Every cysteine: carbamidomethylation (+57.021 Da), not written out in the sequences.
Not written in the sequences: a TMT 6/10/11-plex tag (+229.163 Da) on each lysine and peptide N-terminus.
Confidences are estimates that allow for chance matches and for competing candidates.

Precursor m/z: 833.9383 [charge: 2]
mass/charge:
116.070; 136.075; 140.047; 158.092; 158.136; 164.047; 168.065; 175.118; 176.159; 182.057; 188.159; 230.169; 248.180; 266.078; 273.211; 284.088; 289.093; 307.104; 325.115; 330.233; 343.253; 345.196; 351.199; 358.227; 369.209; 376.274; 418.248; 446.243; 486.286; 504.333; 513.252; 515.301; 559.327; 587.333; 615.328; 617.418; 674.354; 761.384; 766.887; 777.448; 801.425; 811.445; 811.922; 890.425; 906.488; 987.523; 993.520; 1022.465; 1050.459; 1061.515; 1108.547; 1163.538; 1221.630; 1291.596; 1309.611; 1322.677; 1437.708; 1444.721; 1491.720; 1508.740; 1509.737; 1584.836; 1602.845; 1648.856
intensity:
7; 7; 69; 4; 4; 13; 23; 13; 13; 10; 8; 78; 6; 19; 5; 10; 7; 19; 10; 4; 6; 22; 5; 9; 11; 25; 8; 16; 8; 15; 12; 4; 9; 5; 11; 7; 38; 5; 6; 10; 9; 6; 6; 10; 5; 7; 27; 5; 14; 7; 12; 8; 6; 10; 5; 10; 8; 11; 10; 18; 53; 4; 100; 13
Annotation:
376.274,y1
504.333,y2
617.418,y3
777.448,y4
906.488,y5
993.520,y6
1108.547,y7
1221.630,y8
1322.677,y9
345.196,b1
446.243,b2
559.327,b3
674.354,b4
761.384,b5
890.425,b6
1050.459,b7
1163.538,b8
1291.596,b9
418.248,a2
1022.465,a7
230.169,tag ion
Potential peptides:
1) DTIDSECLQK [99%]
Formula: C64[13C]8H121N15[15N]2O25S | Monoisotopic mass: 1665.8649 Da | Precursor error: -1.7 ppm | Bonds covered: 9 of 9 | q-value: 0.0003 | Order taken from the database: none

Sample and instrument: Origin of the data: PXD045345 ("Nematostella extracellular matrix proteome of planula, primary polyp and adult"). The sample derives from Nematostella vectensis. Conditions of this sample: material: decellularized mesoglea (extracellular matrix). The digesting enzyme was trypsin. Data were collected on Q Exactive.